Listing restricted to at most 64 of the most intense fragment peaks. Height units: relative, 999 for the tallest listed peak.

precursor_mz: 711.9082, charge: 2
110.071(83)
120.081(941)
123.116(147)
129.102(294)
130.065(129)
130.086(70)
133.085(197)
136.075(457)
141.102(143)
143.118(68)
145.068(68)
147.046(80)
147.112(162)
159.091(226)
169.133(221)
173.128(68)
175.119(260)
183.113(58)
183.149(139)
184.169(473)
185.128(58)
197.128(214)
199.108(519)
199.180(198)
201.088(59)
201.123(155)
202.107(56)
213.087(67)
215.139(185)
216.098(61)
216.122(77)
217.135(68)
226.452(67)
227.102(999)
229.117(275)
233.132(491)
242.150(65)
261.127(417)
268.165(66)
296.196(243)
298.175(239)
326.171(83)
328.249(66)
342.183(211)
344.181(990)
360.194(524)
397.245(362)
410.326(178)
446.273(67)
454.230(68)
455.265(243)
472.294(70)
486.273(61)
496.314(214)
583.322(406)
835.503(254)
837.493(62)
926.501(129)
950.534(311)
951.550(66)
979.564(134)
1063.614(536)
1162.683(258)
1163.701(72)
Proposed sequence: M(+15.99)LVLDYILAVTR
ID confidence: almost certain
Modified residues: oxidation on M1 | Elemental formula: C65H111N15O18S | Cleavages seen: 6 of 11 | From protein: DNA repair and recombination protein RAD54-like (RAD54L, Q92698) | Order taken from the database: M1-L2, Y6-L8, A9-T11
Peak identities:
ion	m/z
y1	175.119
y4	446.273
y7	835.503
y8	950.534
y9	1063.614
y10	1162.683
b2	261.127
b3	360.194
b2-CH4SO	197.128
b3-CH4SO	296.196
b3-H2O	342.183
b4-H2O	455.265
a2	233.132
imm. Y	136.075

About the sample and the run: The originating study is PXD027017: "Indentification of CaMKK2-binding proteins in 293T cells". Biological source: Homo sapiens. Sample details: strain: HEK293T; material: cells; genotype: Flag empty vector; treatment: pull-down control (Flag empty vector); extract: anti-Flag immunoprecipitate. Digestion of the proteins employed trypsin. These are HCD spectra acquired on Q Exactive.